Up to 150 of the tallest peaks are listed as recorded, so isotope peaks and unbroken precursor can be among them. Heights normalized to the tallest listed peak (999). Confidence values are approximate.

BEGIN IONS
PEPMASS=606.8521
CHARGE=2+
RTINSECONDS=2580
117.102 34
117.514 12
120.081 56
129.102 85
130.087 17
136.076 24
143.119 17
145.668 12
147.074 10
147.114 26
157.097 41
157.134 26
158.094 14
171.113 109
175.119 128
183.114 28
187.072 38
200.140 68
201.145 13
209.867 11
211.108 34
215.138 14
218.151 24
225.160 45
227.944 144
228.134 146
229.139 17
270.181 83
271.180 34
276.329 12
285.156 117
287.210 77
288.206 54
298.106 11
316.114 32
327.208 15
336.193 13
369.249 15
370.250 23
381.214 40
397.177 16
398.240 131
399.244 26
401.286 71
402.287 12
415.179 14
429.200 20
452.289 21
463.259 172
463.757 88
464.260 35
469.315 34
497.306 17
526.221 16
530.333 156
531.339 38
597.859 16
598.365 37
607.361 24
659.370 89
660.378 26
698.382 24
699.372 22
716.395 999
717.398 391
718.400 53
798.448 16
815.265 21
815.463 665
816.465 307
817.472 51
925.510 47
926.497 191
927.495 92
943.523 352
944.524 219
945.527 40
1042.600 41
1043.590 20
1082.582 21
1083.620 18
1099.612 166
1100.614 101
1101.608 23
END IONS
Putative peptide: LGVQVGEELLR [almost certain]
Modifications: none | Molecular formula: C53H93N15O17 | Theoretical neutral mass: 1211.6874 Da | Matched intensity: 87% | Cleavages seen: 10 of 10 | Measured neutral mass: 1211.690 Da | Order taken from the database: none
Explained peaks: 129.102 = internal GV-CO, 143.119 = a2, 157.097 = internal GV, 158.094 = y1-NH3, 171.113 = b2, 175.119 = y1, 187.072 = internal GE, 200.140 = internal VQ-CO, 201.145 = internal VQ-CO iso1, 228.134 = internal VQ, 229.139 = internal VQ iso1, 270.181 = b3, 271.180 = y2-NH3, 285.156 = internal GVQ, 288.206 = y2, 298.106 = internal GEE-H2O, 316.114 = internal GEE, 381.214 = b4-NH3, 398.240 = b4, 399.244 = b4 iso1, 401.286 = y3, 402.287 = y3 iso1, 429.200 = internal GEEL, 463.259 = y8-H2O(2+), 463.757 = y8-H2O(2+) iso1, 464.260 = y8-H2O(2+) iso2, 469.315 = a5, 497.306 = b5, 530.333 = y4, 531.339 = y4 iso1, 659.370 = y5, 660.378 = y5 iso1, 698.382 = y6-H2O, 699.372 = y6-NH3, 716.395 = y6, 717.398 = y6 iso1, 718.400 = y6 iso2, 798.448 = y7-NH3, 815.463 = y7, 816.465 = y7 iso1, 817.472 = y7 iso2, 925.510 = b9, 926.497 = y8-NH3, 927.495 = y8-NH3 iso1, 943.523 = y8, 944.524 = y8 iso1, 945.527 = y8 iso2, 1042.600 = y9, 1082.582 = y10-NH3, 1099.612 = y10, 1100.614 = y10 iso1, 1101.608 = y10 iso2

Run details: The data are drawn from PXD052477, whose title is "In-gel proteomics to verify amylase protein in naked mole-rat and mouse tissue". The study's record names Mus musculus and Heterocephalus glaber. Sample details: extract: in-gel tryptic digest. Digest: trypsin. Recorded with HCD fragmentation (instrument: Orbitrap Exploris 480).